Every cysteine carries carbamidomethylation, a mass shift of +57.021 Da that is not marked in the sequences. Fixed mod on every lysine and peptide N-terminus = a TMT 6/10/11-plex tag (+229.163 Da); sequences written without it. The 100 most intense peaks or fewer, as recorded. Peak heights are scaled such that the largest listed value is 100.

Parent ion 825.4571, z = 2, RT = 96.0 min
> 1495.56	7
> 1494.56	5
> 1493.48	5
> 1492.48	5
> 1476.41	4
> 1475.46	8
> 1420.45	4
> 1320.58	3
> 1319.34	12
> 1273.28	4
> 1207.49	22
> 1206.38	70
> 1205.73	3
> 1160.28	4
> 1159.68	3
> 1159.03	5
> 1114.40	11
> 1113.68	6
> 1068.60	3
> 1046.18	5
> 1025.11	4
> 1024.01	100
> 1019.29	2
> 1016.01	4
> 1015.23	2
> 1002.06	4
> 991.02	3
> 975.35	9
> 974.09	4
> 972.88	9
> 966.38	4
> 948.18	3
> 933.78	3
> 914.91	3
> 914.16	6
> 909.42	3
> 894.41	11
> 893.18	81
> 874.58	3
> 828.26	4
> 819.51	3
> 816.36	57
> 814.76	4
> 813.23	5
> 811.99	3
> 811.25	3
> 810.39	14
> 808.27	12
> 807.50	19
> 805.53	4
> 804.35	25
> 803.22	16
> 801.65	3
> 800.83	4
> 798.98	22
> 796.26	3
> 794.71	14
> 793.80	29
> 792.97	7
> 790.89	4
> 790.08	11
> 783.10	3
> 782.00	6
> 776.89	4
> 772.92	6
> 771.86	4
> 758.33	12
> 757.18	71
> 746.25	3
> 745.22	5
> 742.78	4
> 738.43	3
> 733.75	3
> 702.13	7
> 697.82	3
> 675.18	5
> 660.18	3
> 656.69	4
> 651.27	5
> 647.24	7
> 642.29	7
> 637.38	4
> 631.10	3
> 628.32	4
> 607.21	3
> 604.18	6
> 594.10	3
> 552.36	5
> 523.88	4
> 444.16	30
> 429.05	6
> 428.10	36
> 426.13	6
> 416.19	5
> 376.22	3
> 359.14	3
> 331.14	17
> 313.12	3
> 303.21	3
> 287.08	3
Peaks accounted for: b1 at 331.14, y3 at 359.14, a2 at 416.19, b2-18 at 426.13, y4-18 at 428.10, b2 at 444.16, y6 at 604.18, b4 at 642.29, y7 at 675.18, b5 at 757.18, b5 isotope at 758.33, y8-18 at 804.35, y8-18 isotope at 805.53, b6-18 at 810.39, b6-18 isotope at 811.25, parent-18(2+) at 816.36, b6 at 828.26, y9 at 893.18, b7 at 975.35, y12 at 1206.38, y12 isotope at 1207.49, y13 at 1319.34, b13 at 1475.46, b13 isotope at 1476.41
Likeliest peptide: TLPTDAFAGTSLAR
Assignment confidence: 99%
Formula: C70[13C]4H121N18[15N]O23; Theoretical neutral mass: 1648.8987 Da; Error: +0.6 ppm; Matched intensity: 50%; Cleavages seen: 9 of 13; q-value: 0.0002; Observed mass: 1648.900 Da; Stretches of unproven order: P3-T4, G9-S11, L12-A13

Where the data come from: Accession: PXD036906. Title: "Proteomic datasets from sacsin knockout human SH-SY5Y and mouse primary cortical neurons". The sample was obtained from Mus musculus. Enzyme used for proteolysis: trypsin. Fragmentation was carried out by CID. Fragment masses are of low resolution, good to about 0.5 m/z.